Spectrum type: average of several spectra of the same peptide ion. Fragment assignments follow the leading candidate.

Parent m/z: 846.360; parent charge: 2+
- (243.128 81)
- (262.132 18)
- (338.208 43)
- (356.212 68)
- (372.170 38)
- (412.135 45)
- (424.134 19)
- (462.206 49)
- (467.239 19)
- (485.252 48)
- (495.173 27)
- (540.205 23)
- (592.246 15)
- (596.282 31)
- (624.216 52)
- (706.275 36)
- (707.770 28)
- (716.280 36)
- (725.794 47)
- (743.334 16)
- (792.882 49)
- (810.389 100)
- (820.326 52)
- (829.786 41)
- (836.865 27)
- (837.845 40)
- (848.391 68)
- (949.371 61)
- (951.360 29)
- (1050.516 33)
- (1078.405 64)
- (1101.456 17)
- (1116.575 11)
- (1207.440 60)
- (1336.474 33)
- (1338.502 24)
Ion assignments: 262.13 -> y2, 462.21 -> y4, 706.28 -> y6, 820.33 -> y7, 949.37 -> y8, 1078.41 -> y9, 1207.44 -> y10, 1336.47 -> y11, 243.13 -> b2, 356.21 -> b3, 485.25 -> b4, 743.33 -> b6, 1101.46 -> b9, 716.28 -> y12-18^2, 338.21 -> b3-18, 467.24 -> b4-18, 596.28 -> b5-18, 837.85 -> parent-17^2, 372.17 -> internal-LEE
Proposed peptide: EILEEEENDEEADK - secure
Modified residues: none
Intensity explained: 56%
Bond coverage: 10 of 13
Residues the ladder does not order: E1-I2, E11-A12, D13-K14

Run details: The sample was obtained from Zea mays. The spectra were recorded with CID fragmentation.